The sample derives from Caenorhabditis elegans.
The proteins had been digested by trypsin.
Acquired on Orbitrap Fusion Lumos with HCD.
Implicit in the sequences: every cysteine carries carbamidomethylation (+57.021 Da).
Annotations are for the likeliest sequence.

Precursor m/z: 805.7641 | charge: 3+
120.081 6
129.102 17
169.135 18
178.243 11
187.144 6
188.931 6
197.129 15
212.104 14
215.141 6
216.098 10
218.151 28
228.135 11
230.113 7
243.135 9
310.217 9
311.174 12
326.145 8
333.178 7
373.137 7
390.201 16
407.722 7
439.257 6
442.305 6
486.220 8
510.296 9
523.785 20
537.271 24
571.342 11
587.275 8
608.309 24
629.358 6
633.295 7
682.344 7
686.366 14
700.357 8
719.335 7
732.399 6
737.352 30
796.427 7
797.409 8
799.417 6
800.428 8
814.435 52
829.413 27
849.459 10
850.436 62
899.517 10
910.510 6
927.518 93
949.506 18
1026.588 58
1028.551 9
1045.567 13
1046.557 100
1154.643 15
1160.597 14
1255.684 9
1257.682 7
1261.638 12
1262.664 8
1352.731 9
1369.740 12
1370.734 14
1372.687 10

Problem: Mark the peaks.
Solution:
m/z 1046.557: y10
m/z 927.518: b8
m/z 850.436: y8
m/z 1026.588: b9
m/z 814.435: b7
m/z 737.352: y7
m/z 218.151: y2
m/z 608.309: y6
m/z 537.271: y5
m/z 523.785: y10^2
m/z 169.135: int PV-CO
m/z 949.506: y9
m/z 129.102: y1-H2O
m/z 390.201: y4
m/z 197.129: int PV
m/z 1154.643: b10
m/z 212.104: int NP
m/z 686.366: b6
m/z 1160.597: y11
m/z 1370.734: b12 iso1
m/z 311.174: int NPV
m/z 1261.638: y12
m/z 1369.740: b12
m/z 228.135: int VQ
m/z 571.342: b5
m/z 1372.687: y13-NH3
m/z 216.098: int TN
m/z 510.296: int PVLEA
m/z 1255.684: b11
m/z 1028.551: y10-H2O
m/z 1352.731: b12-NH3
m/z 243.135: int LE
m/z 486.220: int LEDQ
m/z 797.409: b7-NH3
m/z 373.137: int EDQ
m/z 719.335: y7-H2O
m/z 333.178: y3
m/z 407.722: b7^2
m/z 796.427: b7-H2O
m/z 230.113: int QT
m/z 187.144: int TL-CO
m/z 442.305: b4
m/z 439.257: int PVLE
m/z 215.141: int TL
m/z 120.081: immonium F

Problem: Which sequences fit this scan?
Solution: KVTLEDQIVQTNPVLEAFGN(deam)AK, very strong, 99%

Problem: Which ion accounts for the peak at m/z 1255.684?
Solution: The peak at m/z 1255.684 is assigned to b11, which represents the first 11 residues (KVTLEDQIVQT), charge 1+.

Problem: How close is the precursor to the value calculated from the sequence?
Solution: From the calculated m/z, 805.7637, an error of +0.5 ppm follows.

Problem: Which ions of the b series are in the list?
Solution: b4, b5, b6, b7, b8, b9, b10, b11 and b12.

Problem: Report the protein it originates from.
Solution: Myosin-2 (myo-2, P12845), residues 217 to 238; number of other genes with the same peptide: 1.